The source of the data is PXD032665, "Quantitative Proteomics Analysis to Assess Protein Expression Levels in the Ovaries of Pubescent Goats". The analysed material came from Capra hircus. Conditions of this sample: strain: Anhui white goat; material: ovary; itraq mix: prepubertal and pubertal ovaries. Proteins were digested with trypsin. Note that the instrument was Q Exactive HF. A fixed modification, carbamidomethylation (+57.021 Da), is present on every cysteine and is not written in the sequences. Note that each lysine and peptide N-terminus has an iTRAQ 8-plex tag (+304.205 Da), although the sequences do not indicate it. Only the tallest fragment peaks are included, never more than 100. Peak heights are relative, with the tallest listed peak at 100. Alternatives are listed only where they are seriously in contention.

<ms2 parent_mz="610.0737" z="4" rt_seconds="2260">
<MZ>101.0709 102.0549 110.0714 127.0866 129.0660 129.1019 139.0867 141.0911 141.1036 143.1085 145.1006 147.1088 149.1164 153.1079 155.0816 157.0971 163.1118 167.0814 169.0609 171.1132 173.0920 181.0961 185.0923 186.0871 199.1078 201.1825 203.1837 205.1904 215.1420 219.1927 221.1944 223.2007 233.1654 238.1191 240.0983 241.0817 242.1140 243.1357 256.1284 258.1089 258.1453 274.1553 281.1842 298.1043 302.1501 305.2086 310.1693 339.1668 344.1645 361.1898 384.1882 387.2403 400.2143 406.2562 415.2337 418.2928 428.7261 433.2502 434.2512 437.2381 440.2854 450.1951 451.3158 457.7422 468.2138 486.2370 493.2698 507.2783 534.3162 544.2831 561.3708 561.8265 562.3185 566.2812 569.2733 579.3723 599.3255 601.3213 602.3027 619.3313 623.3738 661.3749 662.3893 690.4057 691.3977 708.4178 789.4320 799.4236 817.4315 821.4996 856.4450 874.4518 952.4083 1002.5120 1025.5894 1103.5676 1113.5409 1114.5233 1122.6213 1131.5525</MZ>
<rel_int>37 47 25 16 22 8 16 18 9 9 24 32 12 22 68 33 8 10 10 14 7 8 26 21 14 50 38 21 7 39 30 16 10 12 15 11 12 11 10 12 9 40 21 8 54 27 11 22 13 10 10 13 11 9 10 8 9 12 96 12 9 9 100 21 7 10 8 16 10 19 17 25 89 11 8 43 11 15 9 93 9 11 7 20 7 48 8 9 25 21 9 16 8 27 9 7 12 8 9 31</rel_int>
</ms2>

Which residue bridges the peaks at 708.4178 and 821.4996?
Here the gap is 113.0818, a match for leucine or isoleucine (L/I) with its residue mass of 113.0841.

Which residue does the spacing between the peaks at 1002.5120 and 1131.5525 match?
With a residue mass of 129.0426, glutamate (E) matches the gap of 129.0405.

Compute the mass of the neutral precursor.
M = (m/z − 1.00728) × 4 = 2436.266 Da.

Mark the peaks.
451.32 is y1+ +K | 579.37 is y2+ +Q | 708.42 is y3+ +E | 821.50 is y4+ +L | 1025.59 is y6+ +GF | 561.83 is y7++ +P | 434.25 is b1+ +E | 619.33 is b3+ +QG | 817.43 is b5+ +PT | 874.45 is b6+ +G | 1002.51 is b7+ +Q | 1131.55 is b8+ +E | 690.41 is y3-H2O+ | 601.32 is b3-H2O+ | 602.30 is b3-NH3+ | 799.42 is b5-H2O+ | 856.45 is b6-H2O+ | 1113.54 is b8-H2O+ | 1114.52 is b8-NH3+ | 406.26 is a1+ | 534.32 is a2+ | 789.43 is a5+ | 238.12 is int. GPT-H2O | 242.11 is int. SPG | 256.13 is int. GPT | 302.15 is int. PGF | 339.17 is int. PSPG | 384.19 is int. QGPT | 415.23 is int. PGFL | 101.07 is Imm-Q | 102.05 is Imm-E | 305.21 is intact tag

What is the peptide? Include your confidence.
{"EQGPTGQEPSPGFLEQK": "near certain, 99%"}

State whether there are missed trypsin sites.
Zero.

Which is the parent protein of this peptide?
PBX homeobox interacting protein 1 (PBXIP1, A0A452EDY7), residues 371 to 387; the same sequence is also encoded elsewhere (other genes: 1).